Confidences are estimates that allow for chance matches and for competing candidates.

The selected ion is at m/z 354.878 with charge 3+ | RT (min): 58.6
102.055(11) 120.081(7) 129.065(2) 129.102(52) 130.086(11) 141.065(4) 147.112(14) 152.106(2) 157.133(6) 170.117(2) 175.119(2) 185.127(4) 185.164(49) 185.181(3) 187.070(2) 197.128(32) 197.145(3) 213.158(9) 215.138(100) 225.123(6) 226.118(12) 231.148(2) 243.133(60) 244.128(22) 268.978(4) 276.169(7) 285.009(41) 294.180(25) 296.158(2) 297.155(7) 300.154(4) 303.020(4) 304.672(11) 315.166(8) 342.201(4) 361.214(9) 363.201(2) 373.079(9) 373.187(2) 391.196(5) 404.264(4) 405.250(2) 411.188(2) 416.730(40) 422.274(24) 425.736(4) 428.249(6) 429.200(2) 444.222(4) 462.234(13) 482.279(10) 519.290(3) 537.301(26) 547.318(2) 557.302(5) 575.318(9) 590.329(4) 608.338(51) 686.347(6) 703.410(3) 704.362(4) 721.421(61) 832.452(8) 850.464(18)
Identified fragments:
ion	m/z
LE-CO internal	215.14
y6	721.42
LE internal	243.13
y1-H2O	129.10
y5	608.34
a2	185.16
y7-H2O++	416.73
y4	537.30
y2	294.18
y3	422.27
DK internal	244.13
y7	850.46
y1	147.11
ADKF internal	462.23
imm. E	102.06
y5++	304.67
y1-NH3	130.09
y8++	482.28
y6++	361.21
b2	213.16
ADK internal	315.17
y7-H2O	832.45
imm. F	120.08
y2-H2O	276.17
LE-H2O internal	225.12
LADK internal	428.25
LA-CO internal	157.13
DKF internal	391.20
y5-H2O	590.33
LAD internal	300.15
y7++	425.74
LA internal	185.13
y3-H2O	404.26
b3	342.20
y4-H2O	519.29
y6-H2O	703.41
y5-NH3++	296.16
AD internal	187.07
y3-NH3	405.25
Potential peptides:
1. VLELADKFK: 99%
Modifications: none | Molecular formula: C50H83N11O14 | Monoisotopic mass: 1061.6121 Da | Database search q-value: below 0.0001 | Residues the ladder does not order: none

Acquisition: Sample organism: Marchantia polymorpha. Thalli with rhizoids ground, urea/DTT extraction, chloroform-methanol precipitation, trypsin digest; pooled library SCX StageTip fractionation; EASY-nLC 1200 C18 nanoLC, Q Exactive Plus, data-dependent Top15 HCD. Proteins were proteolysed with trypsin. How were the spectra acquired? On Q Exactive Plus, using HCD.